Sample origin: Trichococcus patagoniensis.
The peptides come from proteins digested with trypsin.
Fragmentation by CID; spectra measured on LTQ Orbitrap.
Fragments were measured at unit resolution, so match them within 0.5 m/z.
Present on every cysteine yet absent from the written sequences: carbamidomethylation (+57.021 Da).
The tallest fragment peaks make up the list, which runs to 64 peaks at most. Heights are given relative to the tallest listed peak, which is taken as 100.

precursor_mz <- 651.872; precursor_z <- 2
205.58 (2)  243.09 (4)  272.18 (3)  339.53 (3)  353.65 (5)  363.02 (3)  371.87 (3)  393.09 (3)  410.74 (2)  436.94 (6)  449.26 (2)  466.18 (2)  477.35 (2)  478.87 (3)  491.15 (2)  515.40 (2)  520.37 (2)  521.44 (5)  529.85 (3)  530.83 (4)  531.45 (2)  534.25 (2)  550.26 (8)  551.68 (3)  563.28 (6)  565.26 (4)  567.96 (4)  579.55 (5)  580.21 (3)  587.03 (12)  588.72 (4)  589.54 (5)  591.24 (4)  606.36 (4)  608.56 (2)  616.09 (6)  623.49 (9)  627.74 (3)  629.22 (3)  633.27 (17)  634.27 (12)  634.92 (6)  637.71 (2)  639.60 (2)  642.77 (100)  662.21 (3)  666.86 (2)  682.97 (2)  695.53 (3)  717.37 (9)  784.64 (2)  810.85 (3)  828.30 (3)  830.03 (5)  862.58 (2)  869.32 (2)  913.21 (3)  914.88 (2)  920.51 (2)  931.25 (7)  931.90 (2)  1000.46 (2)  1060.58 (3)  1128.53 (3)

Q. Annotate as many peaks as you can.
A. 243.09 (b2); 642.77 (precursor-H2O++); 717.37 (y6); 828.30 (b7); 1060.58 (y9)

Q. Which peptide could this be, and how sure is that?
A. EIETIQNSLKK
ID confidence: 99%

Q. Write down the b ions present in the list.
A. b2 and b7.

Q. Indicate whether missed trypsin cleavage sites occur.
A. 1, namely after K10.

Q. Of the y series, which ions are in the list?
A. y6 and y9.

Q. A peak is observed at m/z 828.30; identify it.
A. The peak at m/z 828.30 is assigned to b7, which represents the first 7 residues (EIETIQN), charge 1+.